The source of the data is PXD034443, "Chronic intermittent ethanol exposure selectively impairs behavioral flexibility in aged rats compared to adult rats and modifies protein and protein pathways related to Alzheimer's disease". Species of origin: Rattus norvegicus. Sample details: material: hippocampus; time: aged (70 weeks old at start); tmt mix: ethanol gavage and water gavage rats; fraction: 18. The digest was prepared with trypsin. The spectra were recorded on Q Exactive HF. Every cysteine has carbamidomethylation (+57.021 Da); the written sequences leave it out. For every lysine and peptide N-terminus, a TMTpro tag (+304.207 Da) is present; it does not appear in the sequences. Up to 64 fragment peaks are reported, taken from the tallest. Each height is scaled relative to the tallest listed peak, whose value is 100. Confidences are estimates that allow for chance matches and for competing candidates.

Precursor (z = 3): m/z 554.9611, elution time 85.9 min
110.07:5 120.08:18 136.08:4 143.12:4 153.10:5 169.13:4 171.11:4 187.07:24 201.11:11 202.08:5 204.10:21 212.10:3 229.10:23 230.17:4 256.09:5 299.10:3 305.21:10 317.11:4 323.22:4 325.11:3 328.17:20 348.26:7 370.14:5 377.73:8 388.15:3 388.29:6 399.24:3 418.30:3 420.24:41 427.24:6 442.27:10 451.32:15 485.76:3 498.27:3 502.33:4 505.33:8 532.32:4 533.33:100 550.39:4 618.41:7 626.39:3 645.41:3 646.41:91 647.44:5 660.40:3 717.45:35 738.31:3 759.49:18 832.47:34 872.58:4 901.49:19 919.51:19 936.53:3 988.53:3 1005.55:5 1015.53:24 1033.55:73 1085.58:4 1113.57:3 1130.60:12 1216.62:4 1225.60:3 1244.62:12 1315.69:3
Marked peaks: 204.10 -> y2 +AN, 420.24 -> b1 +D, 533.33 -> b2 +L, 646.41 -> b3 +I, 717.45 -> b4 +A, 832.47 -> b5 +D, 919.51 -> b6 +S, 1033.55 -> b7 +N, 1130.60 -> b8 +P, 187.07 -> y2-NH3, 901.49 -> b6-H2O, 1015.53 -> b7-H2O, 1113.57 -> b8-NH3, 1244.62 -> b9-NH3, 505.33 -> a2, 618.41 -> a3, 1005.55 -> a7, 143.12 -> VA-CO internal, 171.11 -> VA internal, 201.11 -> PM-CO internal, 202.08 -> SN internal, 212.10 -> NP internal, 229.10 -> PM internal, 299.10 -> DSN-H2O internal, 317.11 -> DSN internal, 328.17 -> PMV internal, 388.15 -> ADSN internal, 427.24 -> PMVV internal, 498.27 -> PMVVA internal, 305.21 -> whole tag
Peptide call: DLIADSNPMVVAN, confident, 99%
Molecular formula: C65[13C]7H120N16[15N]2O24S | Matched intensity: 77% | Bond coverage: 9 of 12 | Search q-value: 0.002 | Protein: AP-2 complex subunit beta (Ap2b1, P62944) | Species: Rattus norvegicus | Peptide ends: one end was not made by the enzyme | Residues the ladder does not order: M9-V11, A12-N13